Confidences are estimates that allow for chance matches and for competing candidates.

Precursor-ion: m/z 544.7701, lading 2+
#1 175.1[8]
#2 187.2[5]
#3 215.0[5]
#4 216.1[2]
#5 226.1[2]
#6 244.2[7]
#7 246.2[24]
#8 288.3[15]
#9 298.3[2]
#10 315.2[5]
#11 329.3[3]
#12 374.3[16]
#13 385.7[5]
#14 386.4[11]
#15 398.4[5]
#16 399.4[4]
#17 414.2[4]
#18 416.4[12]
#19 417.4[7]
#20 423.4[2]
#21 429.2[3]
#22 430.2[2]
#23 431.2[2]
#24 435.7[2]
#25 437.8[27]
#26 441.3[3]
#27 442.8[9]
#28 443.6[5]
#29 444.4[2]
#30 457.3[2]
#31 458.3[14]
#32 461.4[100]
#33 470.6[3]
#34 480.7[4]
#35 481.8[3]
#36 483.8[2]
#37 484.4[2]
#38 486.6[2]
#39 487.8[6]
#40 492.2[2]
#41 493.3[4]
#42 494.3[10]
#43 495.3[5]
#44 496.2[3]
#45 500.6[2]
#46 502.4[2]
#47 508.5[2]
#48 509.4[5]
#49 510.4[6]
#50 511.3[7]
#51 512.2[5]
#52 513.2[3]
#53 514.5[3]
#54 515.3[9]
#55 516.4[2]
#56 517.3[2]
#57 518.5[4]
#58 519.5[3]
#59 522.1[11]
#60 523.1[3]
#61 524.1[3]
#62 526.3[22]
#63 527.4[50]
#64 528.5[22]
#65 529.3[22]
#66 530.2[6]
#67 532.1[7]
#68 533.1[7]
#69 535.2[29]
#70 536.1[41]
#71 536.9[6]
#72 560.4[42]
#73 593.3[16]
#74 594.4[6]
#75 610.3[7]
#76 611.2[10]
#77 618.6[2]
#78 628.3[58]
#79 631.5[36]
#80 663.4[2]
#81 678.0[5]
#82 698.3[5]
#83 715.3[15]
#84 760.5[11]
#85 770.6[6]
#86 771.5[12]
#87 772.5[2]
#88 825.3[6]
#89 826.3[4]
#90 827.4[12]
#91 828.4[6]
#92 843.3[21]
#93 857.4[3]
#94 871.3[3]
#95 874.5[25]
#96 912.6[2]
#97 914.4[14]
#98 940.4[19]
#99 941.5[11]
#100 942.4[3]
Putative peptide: DVNEAVSQAR 0.99
Mods: none
Formula: C43H73N15O18
Calculated mass: 1087.5258 Da
Precursor error: -0.1 ppm
Matched intensity: 47%
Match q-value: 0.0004
Residues the ladder does not order: D1-V2
Fragment annotation:
* 175.1 = y1 +R
* 246.2 = y2 +A
* 374.3 = y3 +Q
* 461.4 = y4 +S
* 560.4 = y5 +V
* 631.5 = y6 +A
* 760.5 = y7 +E
* 874.5 = y8 +N
* 437.8 = y8²⁺
* 329.3 = b3 +DVN
* 458.3 = b4 +E
* 529.3 = b5 +A
* 628.3 = b6 +V
* 715.3 = b7 +S
* 914.4 = b9 +QA
* 857.4 = y8-NH3
* 441.3 = b4-NH3
* 511.3 = b5-H2O
* 187.2 = a2
* 536.1 = precursor-H2O²⁺
* 530.2 = b5 iso1

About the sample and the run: The sample derives from Magallana gigas. Recorded for this sample: material: gill mitochondria. Digested with trypsin. Ion dissociation was performed by CID. Fragment masses are of low resolution, good to about 0.5 m/z.